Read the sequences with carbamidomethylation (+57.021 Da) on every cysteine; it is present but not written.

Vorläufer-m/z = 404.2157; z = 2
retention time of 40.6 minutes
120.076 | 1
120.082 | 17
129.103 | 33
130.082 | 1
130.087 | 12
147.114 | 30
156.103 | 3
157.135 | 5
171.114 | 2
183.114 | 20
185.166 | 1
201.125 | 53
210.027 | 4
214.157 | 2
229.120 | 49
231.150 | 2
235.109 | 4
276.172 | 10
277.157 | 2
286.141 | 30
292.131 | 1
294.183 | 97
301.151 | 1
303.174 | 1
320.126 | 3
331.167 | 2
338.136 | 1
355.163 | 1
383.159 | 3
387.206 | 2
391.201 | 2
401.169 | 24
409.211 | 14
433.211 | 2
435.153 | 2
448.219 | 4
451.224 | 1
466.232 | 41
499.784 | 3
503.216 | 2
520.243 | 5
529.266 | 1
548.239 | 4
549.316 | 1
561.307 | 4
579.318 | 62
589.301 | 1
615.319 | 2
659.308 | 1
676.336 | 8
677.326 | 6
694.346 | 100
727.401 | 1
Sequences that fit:
1) IDLGDFK (99%)
Formula: C37H58N8O12; Calculated monoisotopic mass: 806.4174 Da; Source protein: Large ribosomal subunit protein eL6 (LOC113503104, A0A7E5WJ27); Protein positions: 178-184; Order not shown by the fragments: none
Interpreted peaks:
- 694.346: y6
- 294.183: y2
- 579.318: y5
- 201.125: a2
- 229.120: b2
- 466.232: y4
- 129.103: y1-H2O
- 147.114: y1
- 286.141: internal DLG
- 401.169: internal DLGD
- 120.082: F immonium
- 409.211: y3
- 130.087: y1-NH3
- 276.172: y2-H2O
- 676.336: y6-H2O
- 448.219: y4-H2O
- 561.307: y5-H2O
- 320.126: internal GDF
- 433.211: internal LGDF
- 171.114: internal LG
- 277.157: y2-NH3
- 391.201: y3-H2O

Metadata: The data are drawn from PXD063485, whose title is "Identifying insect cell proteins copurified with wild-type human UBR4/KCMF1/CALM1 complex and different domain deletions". The sample under study is from Trichoplusia ni. Sample details: strain: High Five cells; material: purified recombinant human UBR4/KCMF1/CALM1 complex with copurified insect proteins; extract: HisTrap affinity and size-exclusion purification. Proteins were proteolysed with trypsin. Fragment spectra were generated by HCD and measured on Orbitrap Exploris 480.